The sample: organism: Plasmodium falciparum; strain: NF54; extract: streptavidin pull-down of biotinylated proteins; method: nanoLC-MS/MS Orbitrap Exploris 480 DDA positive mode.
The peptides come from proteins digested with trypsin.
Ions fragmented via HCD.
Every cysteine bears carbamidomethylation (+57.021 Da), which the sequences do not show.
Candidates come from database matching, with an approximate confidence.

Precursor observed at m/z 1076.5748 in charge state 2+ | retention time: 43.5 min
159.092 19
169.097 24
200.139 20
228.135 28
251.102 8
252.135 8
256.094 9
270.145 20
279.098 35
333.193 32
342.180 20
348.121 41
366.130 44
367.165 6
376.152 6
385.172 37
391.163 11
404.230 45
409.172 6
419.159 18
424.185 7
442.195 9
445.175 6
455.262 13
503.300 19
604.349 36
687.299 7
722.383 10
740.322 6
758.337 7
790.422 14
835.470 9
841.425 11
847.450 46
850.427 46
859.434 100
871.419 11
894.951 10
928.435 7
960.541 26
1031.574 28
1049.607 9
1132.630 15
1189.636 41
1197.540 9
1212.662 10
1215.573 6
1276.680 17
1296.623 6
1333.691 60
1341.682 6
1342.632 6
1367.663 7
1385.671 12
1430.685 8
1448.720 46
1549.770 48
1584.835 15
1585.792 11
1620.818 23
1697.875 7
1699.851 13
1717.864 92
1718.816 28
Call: NINLLNEEYTIINSVQFK
Confidence: 0.90
PTMs: none | Calculated monoisotopic mass: 2151.1212 Da | Mass error: +6.4 ppm | Intensity explained: 9% | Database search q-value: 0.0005 | Observed mass: 2151.135 Da | Residues whose order the peaks leave open: N1-I2, L5-E8, T10-I11, N13-K18
Fragment assignments:
200.139	a2+
228.135	b2+
342.180	b3+
455.262	b4+
722.383	y6+
835.470	y7+
1049.607	y9+
1212.662	y10+
1697.875	y14+
Further peaks fit a co-eluting peptide: YDSAPATDGSGTALGWTVAWK, 2+, precursor 1077.52. Ions: b2+ 279.098, y2+ 333.193, b3+ 366.130, y3+ 404.230, y4+ 503.300, y5+ 604.349, y6+ 790.422, y7+ 847.450, y9+ 1031.574, y11+ 1189.636, y13+ 1333.691, y14+ 1448.720, y15+ 1549.770, y17+ 1717.864